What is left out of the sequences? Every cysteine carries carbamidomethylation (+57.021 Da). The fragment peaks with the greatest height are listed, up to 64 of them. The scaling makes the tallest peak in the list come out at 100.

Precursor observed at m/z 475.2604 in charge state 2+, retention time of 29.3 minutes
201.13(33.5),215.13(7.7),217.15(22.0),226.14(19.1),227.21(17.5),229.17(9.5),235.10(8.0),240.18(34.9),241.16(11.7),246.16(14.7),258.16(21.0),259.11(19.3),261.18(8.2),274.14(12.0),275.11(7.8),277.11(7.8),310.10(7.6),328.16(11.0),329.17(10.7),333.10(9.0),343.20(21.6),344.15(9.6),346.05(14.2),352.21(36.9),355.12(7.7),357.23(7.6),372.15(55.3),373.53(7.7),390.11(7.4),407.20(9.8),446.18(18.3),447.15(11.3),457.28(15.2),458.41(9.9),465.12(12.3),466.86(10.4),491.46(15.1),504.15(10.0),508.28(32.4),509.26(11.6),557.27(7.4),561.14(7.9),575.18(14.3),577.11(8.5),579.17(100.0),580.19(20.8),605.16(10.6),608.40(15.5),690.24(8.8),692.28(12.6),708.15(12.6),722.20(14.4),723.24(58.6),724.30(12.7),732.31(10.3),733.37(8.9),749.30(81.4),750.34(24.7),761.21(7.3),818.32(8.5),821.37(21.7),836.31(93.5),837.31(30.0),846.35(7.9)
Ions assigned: 407.20: y3 +MTR | 508.28: y4 +T | 579.17: y5 +A | 692.28: y6 +I | 749.30: y7 +G | 836.31: y8 +S | 201.13: b2 +LS | 258.16: b3 +G | 390.11: y3-NH3 | 561.14: y5-H2O | 732.31: y7-NH3 | 240.18: b3-H2O | 509.26: y4 13C | 580.19: y5 13C | 750.34: y7 13C | 837.31: y8 13C
Best hit: LSGIATMTR
Certainty: confident
Other candidates: none
PTMs: none
Molecular formula: C39H72N12O13S
Mass error: -0.0 ppm
Bond coverage: 6 of 8
Protein match: Probable nicotinate-nucleotide pyrophosphorylase [carboxylating] (nadC, P39666)
Residues: 105-113
Organism: Bacillus subtilis
Neutral mass: 948.506 Da
Residues whose order the peaks leave open: M7-R9

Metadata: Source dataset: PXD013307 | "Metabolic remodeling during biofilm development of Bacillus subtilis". Taxon: Bacillus subtilis subsp. subtilis NCIB 3610 = ATCC 6051 = DSM 10. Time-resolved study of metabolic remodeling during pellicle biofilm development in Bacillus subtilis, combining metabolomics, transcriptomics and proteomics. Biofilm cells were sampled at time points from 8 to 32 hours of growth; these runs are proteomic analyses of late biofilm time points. Sample conditions: strain: NCIB 3610; material: pellicle biofilm cells; time: 32 h. Protease for the digest: trypsin. Ion dissociation was performed by HCD. Fragment m/z values are accurate only to about 0.5.